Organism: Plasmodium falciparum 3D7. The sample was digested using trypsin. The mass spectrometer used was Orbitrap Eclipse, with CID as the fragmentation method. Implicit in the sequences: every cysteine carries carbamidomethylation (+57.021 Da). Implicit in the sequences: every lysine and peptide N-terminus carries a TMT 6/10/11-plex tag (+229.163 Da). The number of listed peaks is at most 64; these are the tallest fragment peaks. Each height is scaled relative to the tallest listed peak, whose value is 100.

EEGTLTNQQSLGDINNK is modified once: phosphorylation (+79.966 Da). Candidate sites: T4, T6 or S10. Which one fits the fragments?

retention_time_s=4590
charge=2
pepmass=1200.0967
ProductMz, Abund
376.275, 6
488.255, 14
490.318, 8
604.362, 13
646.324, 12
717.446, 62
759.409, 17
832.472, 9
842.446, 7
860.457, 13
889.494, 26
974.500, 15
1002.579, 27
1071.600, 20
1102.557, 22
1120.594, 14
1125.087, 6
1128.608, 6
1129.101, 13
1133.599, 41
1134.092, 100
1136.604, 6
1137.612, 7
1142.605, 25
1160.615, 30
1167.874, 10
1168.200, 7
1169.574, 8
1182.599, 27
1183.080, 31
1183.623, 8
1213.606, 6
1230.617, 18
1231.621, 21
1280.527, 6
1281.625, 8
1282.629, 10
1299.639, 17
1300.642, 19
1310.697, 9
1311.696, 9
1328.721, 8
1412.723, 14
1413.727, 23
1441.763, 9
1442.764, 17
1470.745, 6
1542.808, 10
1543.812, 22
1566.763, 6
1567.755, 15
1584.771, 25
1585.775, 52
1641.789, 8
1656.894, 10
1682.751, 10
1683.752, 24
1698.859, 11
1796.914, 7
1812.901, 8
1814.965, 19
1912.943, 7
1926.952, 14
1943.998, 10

With the modification at S10, the peptide reads EEGTLTNQQS[Phospho]LGDINNK. b7 at 974.500, b8 at 1102.557 and b9 at 1230.617 can be matched with the modification on S10, but not with it on T6. Placement on S10 fits b5 at 759.409, b8 at 1102.557 and b9 at 1230.617; placement on T4 does not.

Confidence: very high
Fragment ions: 376.28: y1; 490.32: y2; 604.36: y3; 717.45: y4; 832.47: y5; 889.49: y6; 1002.58: y7; 1169.57: y8; 488.26: b2; 646.32: b4; 759.41: b5; 860.46: b6; 974.50: b7; 1102.56: b8; 1230.62: b9; 1682.75: b13; 1071.60: y8-98; 1441.76: y11-98; 1542.81: y12-98; 842.45: b6-18; 1299.64: b10-98; 1412.72: b11-98; 1584.77: b13-98; 1231.62: b9 iso1; 1300.64: b10-98 iso1; 1413.73: b11-98 iso1